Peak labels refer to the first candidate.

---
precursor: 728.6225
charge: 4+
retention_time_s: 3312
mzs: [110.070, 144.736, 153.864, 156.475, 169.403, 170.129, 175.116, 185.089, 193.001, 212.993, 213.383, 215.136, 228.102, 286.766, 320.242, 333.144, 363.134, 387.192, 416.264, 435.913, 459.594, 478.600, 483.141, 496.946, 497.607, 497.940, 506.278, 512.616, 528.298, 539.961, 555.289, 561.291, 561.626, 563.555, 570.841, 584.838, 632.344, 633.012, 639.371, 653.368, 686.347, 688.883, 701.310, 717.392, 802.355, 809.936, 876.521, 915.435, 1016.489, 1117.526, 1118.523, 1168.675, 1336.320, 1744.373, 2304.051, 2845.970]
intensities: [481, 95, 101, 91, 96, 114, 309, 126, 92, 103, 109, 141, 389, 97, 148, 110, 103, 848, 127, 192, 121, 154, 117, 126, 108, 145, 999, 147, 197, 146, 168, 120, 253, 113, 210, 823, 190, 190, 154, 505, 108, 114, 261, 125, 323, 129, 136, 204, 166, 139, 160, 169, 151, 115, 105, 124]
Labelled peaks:
175.116: y1
387.192: y3
701.310: y6
802.355: y7
915.435: y8
1016.489: y9
1117.526: y10
528.298: b7^2
1168.675: b8
584.838: b8^2
653.368: b9^2
435.913: b9^3
688.883: b10^2
459.594: b10^3
717.392: b11^2
478.600: b11^3
561.291: b13^3
215.136: LT internal
110.070: immonium H
1118.523: y10 isotope
Top hit: [TMT6plex]-IIRQEEGLHAGTM[Oxidation]LTTLTAQDPDR
Confidence: 0.99
Modified residues: a TMT 6/10/11-plex tag on the N-terminus and oxidation on M13 | Theoretical neutral mass: 2910.5072 Da | Matched intensity: 49% | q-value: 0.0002 | Protein match: Cadherin-2 (Cdh2, P15116)

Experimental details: Sampled organism(s): Mus musculus. Sample conditions: run type: fraction series; material: striatum; mixed conditions: vehicle + L-dopa and sitagliptin + L-dopa; fraction: fraction 03. Enzymatic digestion was performed using trypsin. Instrument and fragmentation method: Orbitrap Exploris 240, HCD.